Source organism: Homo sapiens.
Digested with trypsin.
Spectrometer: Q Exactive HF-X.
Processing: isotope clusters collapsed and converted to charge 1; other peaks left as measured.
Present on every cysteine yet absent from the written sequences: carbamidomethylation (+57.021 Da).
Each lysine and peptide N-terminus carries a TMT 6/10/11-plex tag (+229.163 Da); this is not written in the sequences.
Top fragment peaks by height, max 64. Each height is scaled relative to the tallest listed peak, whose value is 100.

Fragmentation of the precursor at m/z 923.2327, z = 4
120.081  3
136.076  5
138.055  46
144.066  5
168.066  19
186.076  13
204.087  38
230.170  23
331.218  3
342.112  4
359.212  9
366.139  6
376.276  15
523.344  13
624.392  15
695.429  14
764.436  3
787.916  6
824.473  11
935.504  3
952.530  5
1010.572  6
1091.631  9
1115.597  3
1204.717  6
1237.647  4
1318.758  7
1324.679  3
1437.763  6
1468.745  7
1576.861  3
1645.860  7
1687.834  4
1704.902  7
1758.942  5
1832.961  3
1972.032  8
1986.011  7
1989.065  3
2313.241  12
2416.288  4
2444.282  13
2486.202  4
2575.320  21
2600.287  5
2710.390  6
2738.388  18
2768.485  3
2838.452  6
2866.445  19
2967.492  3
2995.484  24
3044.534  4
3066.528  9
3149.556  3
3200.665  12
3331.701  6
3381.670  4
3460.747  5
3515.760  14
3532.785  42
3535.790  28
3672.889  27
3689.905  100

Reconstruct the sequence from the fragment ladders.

With a charge of 4+, the precursor at m/z 923.2327 amounts to 3688.902 Da as a neutral molecule.

With water plus a proton (19.018) as the starting point, the y ladder from the C-terminus reads:
y1 376.276: +357.258 = K(+229.16)
y2 523.344: +147.068 = F
y3 624.392: +101.048 = T
y4 695.429: +71.037 = A
y5 824.473: +129.044 = E
y6 952.530: +128.057 = Q
y7 1115.597: +163.067 = Y
y? 1986.011: +870.414 = a stretch of undetermined residues
y? 2486.202: +500.191 = a stretch of undetermined residues
y? 3200.665: +714.463 = a stretch of undetermined residues
y? 3331.701: +131.036 = M
Subtract the last y ion from the whole peptide (MH+): 358.21 = E with the terminal +229.16

b ions read from the N-terminal end; the starting point is a proton (1.007):
b1 359.212: +358.205 = E with the terminal +229.16
b? 1091.631: +732.419 = a stretch of undetermined residues
b? 1204.717: +113.086 = L/I
b? 1318.758: +114.041 = N
b? 1704.902: +386.144 = a stretch of undetermined residues
b? 1832.961: +128.059 = Q
b? 1989.065: +156.104 = R
b? 2313.241: +324.176 = a stretch of undetermined residues
b? 2444.282: +131.041 = M
b? 2575.320: +131.038 = M
b? 2738.388: +163.068 = Y
b? 2866.445: +128.057 = Q
b? 2995.484: +129.039 = E
b? 3066.528: +71.044 = A
Gap from the last b ion to MH+ - H2O: 605.37 = a stretch of undetermined residues

From b 1091.631, y 3200.665 and the neutral mass: 601.38 = a stretch of undetermined residues

Putting the steps together: EM[601.38 Da]LN[386.144 Da]QR[324.176 Da]MMYQEATFK. This is not a full sequence. I and L are not distinguished.

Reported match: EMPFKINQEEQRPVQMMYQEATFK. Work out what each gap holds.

- PFK(tmt): calculated 601.379, observed 601.38
- QEE: calculated 386.144, observed 386.144
- PVQ: calculated 324.180, observed 324.176
The whole peptide comes to 3688.902 Da, against 3688.902 measured.

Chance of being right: 99%
Assignments: 120.081 -> imm(F), 136.076 -> imm(Y), 230.170 -> cleaved tag, 331.218 -> a(1), 359.212 -> b(1), 376.276 -> y(1), 523.344 -> y(2), 624.392 -> y(3), 695.429 -> y(4), 824.473 -> y(5), 935.504 -> y(6)-NH3, 952.530 -> y(6), 1091.631 -> b(5), 1115.597 -> y(7), 1204.717 -> b(6), 1318.758 -> b(7), 1704.902 -> b(10), 1832.961 -> b(11), 1972.032 -> b(12)-NH3, 1986.011 -> y(14), 1989.065 -> b(12), 2313.241 -> b(15), 2416.288 -> a(16), 2444.282 -> b(16), 2486.202 -> y(18), 2575.320 -> b(17), 2710.390 -> a(18), 2738.388 -> b(18), 2838.452 -> a(19), 2866.445 -> b(19), 2967.492 -> a(20), 2995.484 -> b(20), 3066.528 -> b(21), 3149.556 -> b(22)-H2O, 3200.665 -> y(22), 3331.701 -> y(23), 3689.905 -> precursor